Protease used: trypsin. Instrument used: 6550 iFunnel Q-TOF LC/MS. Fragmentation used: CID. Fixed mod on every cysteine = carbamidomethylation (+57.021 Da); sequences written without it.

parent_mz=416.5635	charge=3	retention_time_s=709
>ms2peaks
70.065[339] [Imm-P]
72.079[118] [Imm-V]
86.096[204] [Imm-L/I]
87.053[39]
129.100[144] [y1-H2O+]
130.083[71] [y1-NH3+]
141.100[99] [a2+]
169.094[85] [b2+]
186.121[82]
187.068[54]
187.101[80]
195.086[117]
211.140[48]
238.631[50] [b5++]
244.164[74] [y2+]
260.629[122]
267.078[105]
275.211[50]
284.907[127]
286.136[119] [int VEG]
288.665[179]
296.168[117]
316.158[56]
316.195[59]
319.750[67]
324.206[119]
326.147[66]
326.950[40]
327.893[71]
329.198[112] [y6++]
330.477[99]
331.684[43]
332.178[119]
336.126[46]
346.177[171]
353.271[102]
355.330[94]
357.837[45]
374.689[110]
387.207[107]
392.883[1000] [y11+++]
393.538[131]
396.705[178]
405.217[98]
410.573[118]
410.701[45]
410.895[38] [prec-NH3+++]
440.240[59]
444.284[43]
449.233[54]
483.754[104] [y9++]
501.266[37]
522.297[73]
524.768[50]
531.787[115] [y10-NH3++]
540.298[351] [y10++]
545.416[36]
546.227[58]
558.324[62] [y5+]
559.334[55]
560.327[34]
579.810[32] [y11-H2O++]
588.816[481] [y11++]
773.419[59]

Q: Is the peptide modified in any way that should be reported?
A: No, nothing to report.

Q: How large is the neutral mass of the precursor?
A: Applying (m/z − 1.00728) × 3 yields 1246.669 Da.

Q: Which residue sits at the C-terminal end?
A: Lysine (K)

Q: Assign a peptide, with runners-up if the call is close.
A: APLGHDVEGKPK
Est. probability: 0.99